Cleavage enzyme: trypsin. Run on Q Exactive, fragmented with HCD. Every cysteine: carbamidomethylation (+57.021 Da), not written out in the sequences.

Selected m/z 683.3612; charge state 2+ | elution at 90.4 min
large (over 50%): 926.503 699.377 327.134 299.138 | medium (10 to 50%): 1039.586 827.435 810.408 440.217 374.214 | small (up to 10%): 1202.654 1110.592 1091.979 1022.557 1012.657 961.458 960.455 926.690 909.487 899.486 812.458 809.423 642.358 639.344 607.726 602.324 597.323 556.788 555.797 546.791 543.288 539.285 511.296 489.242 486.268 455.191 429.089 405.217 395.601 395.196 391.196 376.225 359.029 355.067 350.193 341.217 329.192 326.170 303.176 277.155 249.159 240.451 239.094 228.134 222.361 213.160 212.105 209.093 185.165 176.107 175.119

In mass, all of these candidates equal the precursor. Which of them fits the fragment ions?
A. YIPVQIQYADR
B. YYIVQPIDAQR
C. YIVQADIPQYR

Option: B; peptide: YYIVQPIDAQR. The b and y ion matches total 4 for A, 14 for B and 4 for C.

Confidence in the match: 0.99
Fragment matches: 175.119 y1 +R | 303.176 y2 +Q | 374.214 y3 +A | 489.242 y4 +D | 602.324 y5 +I | 699.377 y6 +P | 350.193 y6++ | 827.435 y7 +Q | 926.503 y8 +V | 1039.586 y9 +I | 1202.654 y10 +Y | 327.134 b2 +YY | 440.217 b3 +I | 539.285 b4 +V | 809.423 y7-H2O | 810.408 y7-NH3 | 405.217 y7-H2O++ | 1022.557 y9-NH3 | 511.296 y9-H2O++ | 299.138 a2 | 185.165 internal-IV-CO | 213.160 internal-IV | 228.134 internal-VQ | 249.159 internal-YI-CO | 277.155 internal-YI | 326.170 internal-PID | 341.217 internal-IVQ | 376.225 internal-YIV